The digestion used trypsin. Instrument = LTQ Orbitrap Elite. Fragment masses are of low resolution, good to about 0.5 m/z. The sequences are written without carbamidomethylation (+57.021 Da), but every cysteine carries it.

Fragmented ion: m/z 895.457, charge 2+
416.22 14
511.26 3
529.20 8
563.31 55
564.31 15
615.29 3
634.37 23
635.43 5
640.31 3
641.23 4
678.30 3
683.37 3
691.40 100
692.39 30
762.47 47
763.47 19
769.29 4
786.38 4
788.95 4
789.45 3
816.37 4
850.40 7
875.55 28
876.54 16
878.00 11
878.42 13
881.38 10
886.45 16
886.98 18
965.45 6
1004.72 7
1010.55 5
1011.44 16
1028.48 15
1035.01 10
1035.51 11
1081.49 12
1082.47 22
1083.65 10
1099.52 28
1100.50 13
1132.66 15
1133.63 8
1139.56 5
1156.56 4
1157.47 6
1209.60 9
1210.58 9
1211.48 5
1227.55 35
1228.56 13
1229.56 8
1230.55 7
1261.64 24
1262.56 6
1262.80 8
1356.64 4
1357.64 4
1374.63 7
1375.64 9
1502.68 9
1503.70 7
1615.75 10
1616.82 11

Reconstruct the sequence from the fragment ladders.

The precursor m/z of 895.457 at charge 2+ translates to a neutral mass of 1788.899 Da.

y series (read from the C-terminus; start 19.018, water plus a proton):
y 416.22: +397.20 = an unassigned stretch
y 563.31: +147.09 = F
y 634.37: +71.06 = A
y 691.40: +57.03 = G
y 762.47: +71.07 = A
y 875.55: +113.08 = L/I
y 1132.66: +257.11 = a gap consistent with A + W, or C(+57.02) + P, or E + K/Q, or R + T
y 1261.64: +128.98 = E
From the end of the y ladder to the whole peptide (MH+): 528.27 = an unassigned stretch

Starting from a proton (1.007), the b series reads from the N-terminus:
b 529.20: +528.19 = an unassigned stretch
b 786.38: +257.18 = a gap consistent with A + W, or C(+57.02) + P, or E + K/Q, or R + T
b 1028.48: +242.10 = a gap consistent with E + L/I, or K/Q + N
b 1099.52: +71.04 = A
b 1156.56: +57.04 = G
b 1227.55: +70.99 = A
b 1374.63: +147.08 = F
b 1502.68: +128.05 = K/Q
b 1615.75: +113.07 = L/I
From the last b ion to the whole peptide (MH+, less water): 156.15 = R

Across the two ladders, b 786.38 to the complement of y 1132.66: 128.13 = K/Q
Across the two ladders, b 786.38 to the complement of y 875.55: 128.98 = E

What the steps support is <528.19>E(K/Q)ELAGAF(K/Q)LR; they leave the rest open. Leu and Ile weigh the same, so both are written L.

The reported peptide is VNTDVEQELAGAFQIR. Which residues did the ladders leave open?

The gap of 528.19 is VNTDV, calculated 528.254.
The whole peptide comes to 1788.901 Da, against 1788.899 measured.

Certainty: very strong, 99%
Annotated peaks:
m/z 416.22: y3
m/z 511.26: b5-H2O
m/z 529.20: b5
m/z 563.31: y4
m/z 564.31: y4 M+1
m/z 634.37: y5
m/z 635.43: y5 M+1
m/z 640.31: b6-H2O
m/z 641.23: b6-NH3
m/z 691.40: y6
m/z 692.39: y6 M+1
m/z 762.47: y7
m/z 763.47: y7 M+1
m/z 769.29: b7-NH3
m/z 786.38: b7
m/z 788.95: y14++
m/z 875.55: y8
m/z 876.54: y8 M+1
m/z 886.45: precursor-H2O++
m/z 1010.55: b9-H2O
m/z 1011.44: b9-NH3
m/z 1028.48: b9
m/z 1081.49: b10-H2O
m/z 1082.47: b10-NH3
m/z 1083.65: b10-NH3 M+1
m/z 1099.52: b10
m/z 1100.50: b10 M+1
m/z 1132.66: y10
m/z 1133.63: y10 M+1
m/z 1139.56: b11-NH3
m/z 1156.56: b11
m/z 1209.60: b12-H2O
m/z 1210.58: b12-NH3
m/z 1211.48: b12-NH3 M+1
m/z 1227.55: b12
m/z 1228.56: b12 M+1
m/z 1261.64: y11
m/z 1262.56: y11 M+1
m/z 1356.64: b13-H2O
m/z 1374.63: b13
m/z 1502.68: b14
m/z 1503.70: b14 M+1
m/z 1615.75: b15
m/z 1616.82: b15 M+1